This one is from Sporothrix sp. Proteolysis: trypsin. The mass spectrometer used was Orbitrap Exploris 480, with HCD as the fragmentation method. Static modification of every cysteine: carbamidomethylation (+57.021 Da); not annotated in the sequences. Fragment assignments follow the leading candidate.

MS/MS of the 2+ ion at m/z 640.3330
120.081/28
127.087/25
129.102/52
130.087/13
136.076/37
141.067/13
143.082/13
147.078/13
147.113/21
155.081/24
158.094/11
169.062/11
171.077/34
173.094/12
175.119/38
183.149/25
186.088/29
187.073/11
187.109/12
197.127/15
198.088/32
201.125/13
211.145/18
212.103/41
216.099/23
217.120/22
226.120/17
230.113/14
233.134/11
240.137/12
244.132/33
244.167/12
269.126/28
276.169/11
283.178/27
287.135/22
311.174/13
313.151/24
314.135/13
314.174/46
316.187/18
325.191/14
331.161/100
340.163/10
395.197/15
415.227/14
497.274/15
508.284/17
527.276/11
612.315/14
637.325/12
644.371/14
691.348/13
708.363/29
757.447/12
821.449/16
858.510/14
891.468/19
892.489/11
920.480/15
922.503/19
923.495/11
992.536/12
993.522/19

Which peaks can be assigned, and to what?
147.113,y1
395.197,y3
508.284,y4
637.325,y5
708.363,y6
821.449,y7
922.503,y8
993.522,y9
497.274,y9++
186.088,b2
287.135,b3
129.102,y1-H2O
130.087,y1-NH3
757.447,y7-CH4SO
169.062,b2-NH3
269.126,b3-H2O
340.163,b4-H2O
158.094,a2
314.174,int. IAE

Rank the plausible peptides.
{"ANTATIAEIM[Oxidation]TK": "99%"}

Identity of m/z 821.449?
Ion: y7. m/z: 821.449. Corresponds to the last 7 residues (IAEIMTK), charge 1+.

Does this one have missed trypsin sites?
None present.

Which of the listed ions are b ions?
b2 and b3.